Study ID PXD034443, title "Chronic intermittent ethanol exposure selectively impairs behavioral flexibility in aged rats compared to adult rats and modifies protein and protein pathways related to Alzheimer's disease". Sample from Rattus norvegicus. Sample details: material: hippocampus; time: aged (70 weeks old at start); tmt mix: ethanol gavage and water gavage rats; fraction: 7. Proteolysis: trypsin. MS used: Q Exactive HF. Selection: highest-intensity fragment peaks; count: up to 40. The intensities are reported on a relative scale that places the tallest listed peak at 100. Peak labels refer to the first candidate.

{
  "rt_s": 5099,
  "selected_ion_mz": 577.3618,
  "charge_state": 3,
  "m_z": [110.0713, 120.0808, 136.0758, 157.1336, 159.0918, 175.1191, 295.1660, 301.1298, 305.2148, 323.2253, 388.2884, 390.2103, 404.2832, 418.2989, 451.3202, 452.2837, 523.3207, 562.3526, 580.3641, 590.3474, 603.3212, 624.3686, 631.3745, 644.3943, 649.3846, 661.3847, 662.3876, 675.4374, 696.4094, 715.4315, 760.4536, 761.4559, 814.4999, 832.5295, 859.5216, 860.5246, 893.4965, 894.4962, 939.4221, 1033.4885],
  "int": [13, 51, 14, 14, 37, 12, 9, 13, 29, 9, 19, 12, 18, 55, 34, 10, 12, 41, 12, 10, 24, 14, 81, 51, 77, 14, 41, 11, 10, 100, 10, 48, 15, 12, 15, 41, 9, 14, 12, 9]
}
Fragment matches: 715.4315 (b4) | 418.2989 (b1) | 644.3943 (b3) | 562.3526 (y2) | 451.3202 (y1) | 305.2148 (tag ion) | 814.4999 (b5) | 675.4374 (y3)
ID: [+304.2071]-LPEAVQLIE[-18.0106]K[+304.2071], 0.90
Theoretical neutral mass: 1729.0635 Da
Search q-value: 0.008
Residues the ladder does not order: P2-E3, Q6-L7